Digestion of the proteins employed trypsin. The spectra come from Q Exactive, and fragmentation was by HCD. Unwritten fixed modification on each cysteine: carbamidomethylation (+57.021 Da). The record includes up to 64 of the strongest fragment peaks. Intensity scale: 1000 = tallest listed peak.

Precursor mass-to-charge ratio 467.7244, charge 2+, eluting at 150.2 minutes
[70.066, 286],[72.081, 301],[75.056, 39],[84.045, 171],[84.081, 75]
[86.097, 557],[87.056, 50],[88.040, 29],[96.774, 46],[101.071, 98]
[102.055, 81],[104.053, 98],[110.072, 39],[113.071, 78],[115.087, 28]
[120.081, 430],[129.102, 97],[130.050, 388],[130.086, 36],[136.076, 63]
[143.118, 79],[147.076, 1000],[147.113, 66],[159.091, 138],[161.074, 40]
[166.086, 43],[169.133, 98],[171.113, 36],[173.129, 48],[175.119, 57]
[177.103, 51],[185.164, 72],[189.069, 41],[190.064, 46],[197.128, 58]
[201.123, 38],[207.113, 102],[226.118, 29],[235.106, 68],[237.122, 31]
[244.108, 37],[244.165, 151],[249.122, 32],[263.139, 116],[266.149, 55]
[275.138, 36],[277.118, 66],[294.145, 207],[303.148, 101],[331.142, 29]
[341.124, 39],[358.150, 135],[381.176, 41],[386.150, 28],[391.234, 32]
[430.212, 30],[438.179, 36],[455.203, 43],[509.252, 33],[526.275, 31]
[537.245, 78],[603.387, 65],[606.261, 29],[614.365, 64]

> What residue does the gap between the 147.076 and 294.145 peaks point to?
Gap: 147.069 | Match: phenylalanine (F) | Residue mass: 147.068

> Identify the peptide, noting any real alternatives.
WGNPVSFQ (high, 99%)

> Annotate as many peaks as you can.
[(70.066, "imm. P"), (72.081, "imm. V"), (84.045, "imm. Q-NH3"), (87.056, "imm. N"), (101.071, "imm. Q"), (120.081, "imm. F"), (130.050, "y1-NH3"), (147.076, "y1"), (159.091, "imm. W"), (169.133, "internal-PV-CO"), (197.128, "internal-PV"), (207.113, "internal-SF-CO"), (235.106, "internal-SF"), (244.108, "b2"), (277.118, "y2-NH3"), (294.145, "y2"), (341.124, "b3-NH3"), (358.150, "b3"), (381.176, "y3"), (438.179, "b4-NH3"), (455.203, "b4"), (537.245, "b5-NH3")]

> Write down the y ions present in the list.
y1, y2 and y3.

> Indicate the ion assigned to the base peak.
What appears at m/z 147.076 is y1, namely the last residue (Q), charge 1+.

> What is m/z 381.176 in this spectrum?
The ion y3 accounts for m/z 381.176: the last 3 residues (SFQ), charge 1+.